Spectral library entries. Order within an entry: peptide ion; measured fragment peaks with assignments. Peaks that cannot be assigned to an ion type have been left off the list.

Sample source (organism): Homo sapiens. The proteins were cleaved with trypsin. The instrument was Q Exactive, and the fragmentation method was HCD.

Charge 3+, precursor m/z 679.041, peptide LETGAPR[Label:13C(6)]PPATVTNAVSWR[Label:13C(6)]
[102.055,0.073] E immonium
[159.077,0.023] int TG
[159.092,0.026] W immonium
[173.129,0.199] int TV-28
[181.140,0.063] y1
[198.087,0.070] int TN-18
[201.124,0.090] int TV
[215.139,0.457] a2
[216.098,0.104] int TN
[230.114,0.028] int TGA
[243.134,0.320] b2
[260.182,0.031] int PR[Label:13C(6)]
[297.155,0.029] int VTN-18
[315.167,0.040] int VTN
[454.249,0.068] y3
[553.317,0.092] y4
[624.359,0.073] y5
[652.856,0.062] y12^2
[738.400,0.127] y6
[773.936,0.025] y14-17^2
[782.444,0.300] y14^2
[817.960,0.060] y15^2
[822.424,0.026] y7-17
[837.968,0.028] y16-17^2
[839.449,0.161] y7
[846.475,0.308] y16^2
[887.986,0.050] y17-18^2
[888.489,0.089] y17-17^2
[896.998,1.000] y17^2
[952.518,0.085] y18-18^2
[961.519,0.128] y18^2
[996.549,0.025] b10
[1039.558,0.025] y9
[1097.607,0.030] b11
[1304.709,0.090] y12
ID confidence: firm

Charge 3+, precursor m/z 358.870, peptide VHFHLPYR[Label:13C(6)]
[110.072,0.798] H immonium
[120.081,0.655] F immonium
[136.076,0.436] Y immonium
[181.140,0.413] y1
[221.130,0.148] y3^2
[237.135,0.182] b2
[251.150,0.107] int HL
[257.140,0.200] int HF-28
[285.135,0.343] int HF
[344.202,0.102] y2
[384.205,0.210] b3
[441.255,1.000] y3
[521.261,0.213] b4
[554.340,0.183] y4
[691.399,0.168] y5
[838.460,0.141] y6
ID confidence: firm

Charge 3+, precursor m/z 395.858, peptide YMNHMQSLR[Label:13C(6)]
[104.053,0.111] M immonium
[110.072,0.358] H immonium
[136.076,1.000] Y immonium
[181.140,0.159] y1
[267.116,0.068] a2
[381.255,0.134] y3
[383.152,0.061] int MNH
[389.214,0.185] y6^2
[437.720,0.042] y7-17^2
[446.230,0.060] y7^2
[491.297,0.042] y4-18
[503.241,0.057] y8-17^2
[509.314,0.188] y4
[511.750,0.072] y8^2
[640.353,0.220] y5
[777.410,0.075] y6
ID confidence: firm

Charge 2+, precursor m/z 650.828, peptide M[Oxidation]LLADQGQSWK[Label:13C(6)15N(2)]
[101.071,0.040] Q immonium
[155.127,0.192] y1
[159.077,0.062] int AD-28
[159.091,0.052] W immonium
[187.073,0.046] int AD
[197.129,0.177] b2-64
[216.099,0.044] int QS
[233.132,1.000] a2
[261.128,0.596] b2
[310.213,0.227] b3-64
[341.207,0.100] y2
[346.219,0.052] a3
[356.198,0.051] b3-18
[374.210,0.384] b3
[428.239,0.108] y3
[613.314,0.173] y5
[618.826,0.048] p-64^2
[724.350,0.119] y6-17
[741.382,0.238] y6
[856.406,0.296] y7
[927.443,0.629] y8
[1023.507,0.056] y9-17
[1040.527,0.481] y9
ID confidence: firm

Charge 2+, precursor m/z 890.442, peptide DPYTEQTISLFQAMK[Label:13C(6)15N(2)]
[101.071,0.104] Q immonium
[120.081,0.287] F immonium
[136.076,1.000] Y immonium
[137.116,0.094] y1-18
[155.127,0.155] y1
[173.129,0.097] int IS-28
[185.092,0.330] a2
[201.124,0.097] int IS
[212.103,0.102] int QT-18
[213.088,0.460] b2
[230.114,0.129] int QT
[233.129,0.091] int PY-28
[261.125,0.087] int PY
[276.132,0.098] int FQ
[286.169,0.112] y2
[348.157,0.076] a3
[357.204,0.201] y3
[358.141,0.125] b3-18
[376.148,0.296] b3
[459.185,0.173] b4-18
[468.236,0.085] y4-17
[477.197,0.180] b4
[485.262,0.158] y4
[588.231,0.126] b5-18
[606.238,0.092] b5
[632.328,0.195] y5
[745.407,0.091] y6
[832.447,0.417] y7
[945.521,0.164] y8
[1046.575,0.164] y9
[1157.615,0.187] y10-17
[1174.628,0.113] y10
[1277.621,0.074] b11-18
[1404.708,0.149] y12
[1405.709,0.223] y12 iso1
ID confidence: firm